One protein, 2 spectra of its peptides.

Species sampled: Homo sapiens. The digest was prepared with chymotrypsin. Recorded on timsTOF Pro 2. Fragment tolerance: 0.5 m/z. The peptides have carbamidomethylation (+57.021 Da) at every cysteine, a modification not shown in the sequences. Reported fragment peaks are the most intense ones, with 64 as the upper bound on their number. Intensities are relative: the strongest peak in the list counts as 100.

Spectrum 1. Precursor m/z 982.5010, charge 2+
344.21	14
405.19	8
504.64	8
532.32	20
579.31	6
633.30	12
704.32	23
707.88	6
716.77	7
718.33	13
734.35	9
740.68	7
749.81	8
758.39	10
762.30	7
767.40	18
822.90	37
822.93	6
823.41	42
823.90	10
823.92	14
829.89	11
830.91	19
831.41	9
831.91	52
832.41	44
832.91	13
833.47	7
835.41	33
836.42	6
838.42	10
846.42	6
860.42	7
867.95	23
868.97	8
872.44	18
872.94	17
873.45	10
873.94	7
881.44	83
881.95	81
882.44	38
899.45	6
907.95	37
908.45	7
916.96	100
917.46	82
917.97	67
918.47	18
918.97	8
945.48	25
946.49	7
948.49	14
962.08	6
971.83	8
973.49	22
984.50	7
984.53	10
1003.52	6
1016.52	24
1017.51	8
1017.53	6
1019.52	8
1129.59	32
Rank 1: TEISSAEKVALSSETEVAL
Probability correct: 99%
Peak annotations:
344.21: b3
532.32: y5
718.33: b7
758.39: y15-H2O^2+ or b15-H2O^2+
767.40: y15^2+ or b15^2+
831.91: b16^2+
835.41: y8
836.42: y8 isotope
846.42: b8
867.95: y17^2+
881.44: b17^2+
916.96: b18^2+
945.48: b9
946.49: b9 isotope
948.49: y9
973.49: precursor-H2O^2+
1016.52: b10
1017.51: b10 isotope
1019.52: y10
1129.59: b11

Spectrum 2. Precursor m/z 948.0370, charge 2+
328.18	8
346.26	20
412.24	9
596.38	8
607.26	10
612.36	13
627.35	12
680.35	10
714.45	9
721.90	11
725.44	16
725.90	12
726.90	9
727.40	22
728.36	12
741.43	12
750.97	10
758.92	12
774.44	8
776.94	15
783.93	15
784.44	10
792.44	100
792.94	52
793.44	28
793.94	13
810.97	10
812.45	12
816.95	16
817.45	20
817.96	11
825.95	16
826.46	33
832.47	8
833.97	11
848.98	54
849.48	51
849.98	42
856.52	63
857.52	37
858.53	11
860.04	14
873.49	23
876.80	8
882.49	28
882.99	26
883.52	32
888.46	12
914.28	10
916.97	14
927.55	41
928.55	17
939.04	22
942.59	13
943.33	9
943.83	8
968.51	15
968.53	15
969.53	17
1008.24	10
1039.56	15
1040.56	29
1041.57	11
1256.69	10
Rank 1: VVLPTETEVAPAKDVTLL
Probability correct: 99%
Peak annotations:
328.18: y3-H2O
346.26: y3
741.43: y7-H2O
792.44: y15^2+
848.98: y16^2+
856.52: y8
857.52: y8 isotope
927.55: y9
928.55: y9 isotope
939.04: precursor-H2O^2+
968.51: b9
1039.56: b10
1256.69: y12

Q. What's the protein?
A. Microtubule-associated protein 4 (MAP4, P27816).

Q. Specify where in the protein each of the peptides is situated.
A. VVLPTETEVAPAKDVTLL (334-351), TEISSAEKVALSSETEVAL (428-446).

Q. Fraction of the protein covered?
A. 37 out of 1152 residues (3%).